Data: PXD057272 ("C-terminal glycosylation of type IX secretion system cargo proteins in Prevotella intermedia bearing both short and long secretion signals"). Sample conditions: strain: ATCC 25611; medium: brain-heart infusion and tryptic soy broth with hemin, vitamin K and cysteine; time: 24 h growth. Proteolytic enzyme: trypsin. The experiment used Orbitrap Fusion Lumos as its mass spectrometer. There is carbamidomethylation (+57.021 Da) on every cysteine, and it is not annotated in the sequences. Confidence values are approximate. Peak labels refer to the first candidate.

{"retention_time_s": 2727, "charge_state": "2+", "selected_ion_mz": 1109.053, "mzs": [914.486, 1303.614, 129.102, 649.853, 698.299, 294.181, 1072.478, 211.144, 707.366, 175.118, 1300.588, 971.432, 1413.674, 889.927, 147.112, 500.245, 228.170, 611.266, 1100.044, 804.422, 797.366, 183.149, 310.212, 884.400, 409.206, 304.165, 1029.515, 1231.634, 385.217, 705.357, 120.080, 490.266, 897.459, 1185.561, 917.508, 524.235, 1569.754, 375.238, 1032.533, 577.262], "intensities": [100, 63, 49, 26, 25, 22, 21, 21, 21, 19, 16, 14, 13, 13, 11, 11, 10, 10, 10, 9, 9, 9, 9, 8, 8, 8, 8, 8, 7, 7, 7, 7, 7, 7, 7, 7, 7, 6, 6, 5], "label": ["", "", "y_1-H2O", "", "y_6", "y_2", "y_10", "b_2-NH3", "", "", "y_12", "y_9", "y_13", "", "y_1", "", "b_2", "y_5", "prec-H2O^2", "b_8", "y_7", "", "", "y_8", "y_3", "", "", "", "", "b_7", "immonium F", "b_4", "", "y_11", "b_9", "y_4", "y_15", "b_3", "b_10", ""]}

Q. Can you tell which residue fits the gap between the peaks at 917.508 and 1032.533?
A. The residue matching the gap of 115.025 is aspartate (D), residue mass 115.027.

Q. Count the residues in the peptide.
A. Its length is 21 residues.

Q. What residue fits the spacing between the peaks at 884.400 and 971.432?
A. Subtraction gives 87.032, which matches the residue mass of serine (S) (87.032).

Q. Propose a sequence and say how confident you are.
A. VKFDGTGVIDITSSVSSDDFK - high

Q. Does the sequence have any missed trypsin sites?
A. Missed cleavage count: 1; located after K2.